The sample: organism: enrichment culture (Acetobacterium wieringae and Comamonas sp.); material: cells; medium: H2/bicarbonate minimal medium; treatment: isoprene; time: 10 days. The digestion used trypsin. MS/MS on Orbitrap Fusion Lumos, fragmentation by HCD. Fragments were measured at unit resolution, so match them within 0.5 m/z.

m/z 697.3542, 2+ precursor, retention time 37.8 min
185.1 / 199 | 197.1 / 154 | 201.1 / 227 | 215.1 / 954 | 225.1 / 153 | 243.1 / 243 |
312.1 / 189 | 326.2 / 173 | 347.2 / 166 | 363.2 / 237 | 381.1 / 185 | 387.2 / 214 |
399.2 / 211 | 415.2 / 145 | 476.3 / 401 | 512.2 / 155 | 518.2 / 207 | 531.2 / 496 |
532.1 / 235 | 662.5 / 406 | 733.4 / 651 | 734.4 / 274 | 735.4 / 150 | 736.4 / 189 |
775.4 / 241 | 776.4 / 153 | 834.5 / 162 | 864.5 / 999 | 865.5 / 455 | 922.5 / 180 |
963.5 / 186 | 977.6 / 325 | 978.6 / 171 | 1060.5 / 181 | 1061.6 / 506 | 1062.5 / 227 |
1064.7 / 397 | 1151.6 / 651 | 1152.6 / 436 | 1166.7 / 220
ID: ELSSLMAWEVTK (prob. 99%)
Mass error: -1.5 ppm; Share of listed intensity explained: 60%; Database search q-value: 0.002; Neutral mass: 1392.694 Da; Order taken from the database: E1-L2, V10-K12
What each peak is: 347.2 = y3 | 476.3 = y4 | 662.5 = y5 | 733.4 = y6 | 864.5 = y7 | 977.6 = y8 | 1064.7 = y9 | 1151.6 = y10 | 243.1 = b2 | 225.1 = b2-H2O | 312.1 = b3-H2O | 399.2 = b4-H2O | 512.2 = b5-H2O | 215.1 = a2 | 734.4 = y6 M+1 | 865.5 = y7 M+1 | 978.6 = y8 M+1 | 1152.6 = y10 M+1